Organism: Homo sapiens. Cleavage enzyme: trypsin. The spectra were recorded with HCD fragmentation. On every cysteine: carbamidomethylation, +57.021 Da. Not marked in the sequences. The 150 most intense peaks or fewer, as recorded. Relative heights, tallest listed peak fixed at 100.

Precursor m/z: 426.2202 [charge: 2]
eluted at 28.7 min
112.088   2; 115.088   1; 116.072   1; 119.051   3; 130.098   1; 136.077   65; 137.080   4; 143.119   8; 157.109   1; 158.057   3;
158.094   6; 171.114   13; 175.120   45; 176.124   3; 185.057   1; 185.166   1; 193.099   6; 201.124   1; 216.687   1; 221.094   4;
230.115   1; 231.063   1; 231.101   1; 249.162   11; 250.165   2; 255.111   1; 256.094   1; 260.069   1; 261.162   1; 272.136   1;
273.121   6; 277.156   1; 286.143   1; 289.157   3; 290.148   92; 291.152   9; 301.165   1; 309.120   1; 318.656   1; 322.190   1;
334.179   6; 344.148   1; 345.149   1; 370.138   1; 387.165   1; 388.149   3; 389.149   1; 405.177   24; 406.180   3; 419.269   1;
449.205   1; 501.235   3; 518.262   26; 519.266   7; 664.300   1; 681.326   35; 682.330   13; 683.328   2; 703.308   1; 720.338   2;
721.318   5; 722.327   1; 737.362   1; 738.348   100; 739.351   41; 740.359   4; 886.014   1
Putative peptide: IGYLN[Deamidated]DR
Match confidence: almost certain, 99%
Lower-ranked matches: none close
Chemical formula: C37H58N10O13; Error: +8.6 ppm; Cleavages seen: 6 of 6; Taxon: Homo sapiens; Residues the ladder does not order: none
Assigned peaks: 738.348 y6; 290.148 y2; 136.077 immonium Y; 175.120 y1; 739.351 y6 13C; 681.326 y5; 518.262 y4; 405.177 y3; 171.114 b2; 682.330 y5 13C; 249.162 internal-YL-CO; 291.152 y2 13C; 143.119 a2; 519.266 y4 13C; 193.099 internal-GY-CO; 158.094 y1-NH3; 334.179 b3; 273.121 y2-NH3; 721.318 y6-NH3; 137.080 immonium Y 13C; 221.094 internal-GY; 740.359 y6 13C2; 176.124 y1 13C; 388.149 y3-NH3; 406.180 y3 13C; 501.235 y4-NH3; 112.088 immonium R-NH3; 720.338 y6-H2O; 250.165 internal-YL-CO 13C; 683.328 y5 13C2; 277.156 internal-YL; 664.300 y5-NH3; 272.136 y2-H2O; 344.148 internal-LN[Deamidated]D; 387.165 y3-H2O; 231.063 internal-N[Deamidated]D; 389.149 y3-NH3 13C; 157.109 y1-H2O; 722.327 y6-NH3 13C; 449.205 internal-GYLN[Deamidated]; 345.149 internal-LN[Deamidated]D 13C